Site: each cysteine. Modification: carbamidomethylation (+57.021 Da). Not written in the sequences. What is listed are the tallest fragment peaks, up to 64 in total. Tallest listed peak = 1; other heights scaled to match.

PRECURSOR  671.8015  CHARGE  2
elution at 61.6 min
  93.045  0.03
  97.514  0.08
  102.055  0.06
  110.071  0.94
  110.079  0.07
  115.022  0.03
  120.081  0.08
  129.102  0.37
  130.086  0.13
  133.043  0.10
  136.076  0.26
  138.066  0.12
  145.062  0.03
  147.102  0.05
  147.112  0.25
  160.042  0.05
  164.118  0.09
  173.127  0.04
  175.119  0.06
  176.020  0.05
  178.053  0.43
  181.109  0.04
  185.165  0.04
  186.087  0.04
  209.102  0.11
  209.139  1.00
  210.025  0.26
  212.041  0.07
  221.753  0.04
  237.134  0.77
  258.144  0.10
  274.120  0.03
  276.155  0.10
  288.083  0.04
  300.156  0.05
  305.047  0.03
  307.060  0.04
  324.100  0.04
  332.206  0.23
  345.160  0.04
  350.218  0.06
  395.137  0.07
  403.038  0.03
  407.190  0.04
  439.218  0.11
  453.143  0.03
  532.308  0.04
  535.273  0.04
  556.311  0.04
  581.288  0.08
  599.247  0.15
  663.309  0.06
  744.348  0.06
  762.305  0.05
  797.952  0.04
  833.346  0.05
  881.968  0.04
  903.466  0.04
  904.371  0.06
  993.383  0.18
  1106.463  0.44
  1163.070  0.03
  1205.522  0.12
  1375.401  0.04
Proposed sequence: HVLCAYCYEK
Confidence: 0.99
Mods: only the fixed ones
Mass error: +2.9 ppm
Matched intensity: 71%
Bond coverage: 9 of 9
Protein's organism: Homo sapiens
Observed mass: 1341.588 Da
Assigned peaks:
Imm-E	102.055
Imm-H	110.071
y(1)-H2O	129.102
y(1)-NH3	130.086
Imm-C(cam)	133.043
Imm-Y	136.076
y(1)	147.112
a(2)	209.139
b(2)	237.134
y(2)-H2O	258.144
int LC	274.120
y(2)	276.155
int YC	324.100
b(3)-H2O	332.206
int LCA	345.160
b(3)	350.218
int CAY	395.137
y(3)	439.218
int CYE	453.143
b(5)	581.288
y(4)	599.247
b(6)	744.348
y(5)	762.305
y(6)	833.346
b(7)	904.371
y(7)	993.383
y(8)	1106.463
y(9)	1205.522

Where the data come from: Organisms in this study: Homo sapiens and Mus musculus. Peptides were generated by digestion with trypsin. Measurements were performed with Q Exactive as the instrument.